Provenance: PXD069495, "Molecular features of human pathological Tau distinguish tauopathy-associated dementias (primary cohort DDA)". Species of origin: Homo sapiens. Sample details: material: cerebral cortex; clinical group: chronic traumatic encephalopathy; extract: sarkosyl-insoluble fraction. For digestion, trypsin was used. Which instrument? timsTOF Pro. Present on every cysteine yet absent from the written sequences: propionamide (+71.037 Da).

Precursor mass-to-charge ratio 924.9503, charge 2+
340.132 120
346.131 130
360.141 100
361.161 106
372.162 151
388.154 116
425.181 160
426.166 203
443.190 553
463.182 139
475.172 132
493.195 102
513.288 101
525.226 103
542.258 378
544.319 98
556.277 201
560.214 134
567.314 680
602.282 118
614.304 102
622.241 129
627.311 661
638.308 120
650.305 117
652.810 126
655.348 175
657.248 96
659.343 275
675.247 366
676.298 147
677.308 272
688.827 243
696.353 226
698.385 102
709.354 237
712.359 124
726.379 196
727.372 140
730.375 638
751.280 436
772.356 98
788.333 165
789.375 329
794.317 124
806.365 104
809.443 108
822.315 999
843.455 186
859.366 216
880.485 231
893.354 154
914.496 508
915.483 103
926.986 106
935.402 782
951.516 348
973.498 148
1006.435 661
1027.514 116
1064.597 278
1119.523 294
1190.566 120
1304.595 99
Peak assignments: 360.14: int. TEE, 475.17: int. DTEE, 493.20: b4, 622.24: b5, 659.34: y7, 712.36: y8-H2O, 730.38: y8, 751.28: b6, 794.32: a7, 822.32: b7, 843.46: y9, 914.50: y10, 935.40: b8, 1006.44: b9, 1119.52: b10, 1190.57: b11, 1304.60: b12
First choice: FDTEEEAIAIANAADVGL (almost certain)
Modified residues: none | Mass error: +3.9 ppm | Share of listed intensity explained: 38% | Bonds covered: 9 of 17 | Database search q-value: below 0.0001 | Source protein: Succinate-semialdehyde dehydrogenase, mitochondrial (ALDH5A1, P51649) | Location: 449-466 | Observed mass: 1847.886 Da | Specificity: one end was not made by the enzyme | Order taken from the database: F1-E4, A13-L18